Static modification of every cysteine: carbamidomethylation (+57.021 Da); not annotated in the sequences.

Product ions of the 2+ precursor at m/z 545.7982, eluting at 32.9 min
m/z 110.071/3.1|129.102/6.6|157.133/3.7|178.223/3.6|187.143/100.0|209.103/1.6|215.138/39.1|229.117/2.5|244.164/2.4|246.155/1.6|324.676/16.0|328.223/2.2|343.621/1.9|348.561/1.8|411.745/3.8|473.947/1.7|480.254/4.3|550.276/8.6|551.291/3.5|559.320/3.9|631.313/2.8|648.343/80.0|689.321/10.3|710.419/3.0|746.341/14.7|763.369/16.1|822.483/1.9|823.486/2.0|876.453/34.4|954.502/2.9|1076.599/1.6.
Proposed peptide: TILDPAYAAR
Match confidence: 99%
Elemental formula: C49H79N13O15 | Calculated mass: 1089.5819 Da | Mass error: -0.0 ppm | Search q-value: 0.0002 | Observed mass: 1089.582 Da | Order not fixed by the main ion series: T1-I2, Y7-A8, A9-R10
Fragment matches: 246.16: y2, 480.25: y4, 551.29: y5, 648.34: y6, 324.68: y6^2+, 763.37: y7, 876.45: y8, 215.14: b2, 328.22: b3, 631.31: y6-NH3, 746.34: y7-NH3, 187.14: a2, 229.12: internal LD

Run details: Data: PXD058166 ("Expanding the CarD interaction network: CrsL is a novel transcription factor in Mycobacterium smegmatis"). The sample material stems from Mycolicibacterium smegmatis. Experimental condition: material: cells; genotype: wild type (untagged); time: stationary phase (24 h); medium: Middlebrook 7H9 with 0.2% glycerol and 0.05% Tween 80; extract: anti-FLAG immunoprecipitation eluate. Peptides were generated by digestion with trypsin. Fragmentation by HCD; spectra measured on Orbitrap Fusion Lumos.